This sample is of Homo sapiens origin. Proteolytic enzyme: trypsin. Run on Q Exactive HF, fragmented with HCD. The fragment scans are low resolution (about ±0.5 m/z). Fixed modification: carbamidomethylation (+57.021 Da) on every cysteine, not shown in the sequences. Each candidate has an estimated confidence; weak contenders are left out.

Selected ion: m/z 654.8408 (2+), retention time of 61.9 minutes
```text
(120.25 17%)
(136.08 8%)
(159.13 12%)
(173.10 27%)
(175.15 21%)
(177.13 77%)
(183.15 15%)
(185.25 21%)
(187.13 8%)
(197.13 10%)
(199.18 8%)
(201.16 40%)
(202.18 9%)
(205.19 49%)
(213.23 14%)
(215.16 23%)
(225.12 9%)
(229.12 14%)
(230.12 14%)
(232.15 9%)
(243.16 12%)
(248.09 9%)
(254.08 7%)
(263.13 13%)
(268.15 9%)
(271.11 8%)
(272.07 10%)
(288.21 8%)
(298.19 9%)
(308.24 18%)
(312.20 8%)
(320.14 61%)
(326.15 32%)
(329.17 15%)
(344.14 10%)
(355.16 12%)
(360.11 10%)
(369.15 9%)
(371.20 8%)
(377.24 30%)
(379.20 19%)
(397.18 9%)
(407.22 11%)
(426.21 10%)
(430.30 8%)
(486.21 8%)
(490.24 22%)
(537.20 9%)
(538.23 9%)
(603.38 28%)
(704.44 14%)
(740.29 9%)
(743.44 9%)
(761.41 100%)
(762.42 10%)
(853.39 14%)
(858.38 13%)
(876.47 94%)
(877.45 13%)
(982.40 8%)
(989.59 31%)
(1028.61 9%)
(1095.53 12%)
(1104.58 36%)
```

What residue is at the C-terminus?
Residue: arginine (R).

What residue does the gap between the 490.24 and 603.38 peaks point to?
gap=113.14; residue=leucine or isoleucine (L/I); residue mass=113.08

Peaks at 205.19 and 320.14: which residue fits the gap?
Measured gap 114.95 versus residue mass 115.03: a match to aspartate (D).

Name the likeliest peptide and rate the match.
1. GFDLDGTLITTR	0.99

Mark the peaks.
y7 761.41, y8 876.47, a2 177.13, b3 320.14, b2 205.19, y10 1104.58, y9 989.59, y3 377.24, y5 603.38, y4 490.24, y1 175.15, y6 704.44, y8 isotope 877.45, y7 isotope 762.42, y7-18 743.44, b2-18 187.13

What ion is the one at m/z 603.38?
At m/z 603.38 the ion is y5, which denotes the last 5 residues (LITTR), charge 1+.

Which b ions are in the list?
b2 and b3.

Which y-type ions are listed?
y1, y3, y4, y5, y6, y7, y8, y9 and y10.

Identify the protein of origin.
Bifunctional polynucleotide phosphatase/kinase (PNKP, Q96T60), residues 169 to 180.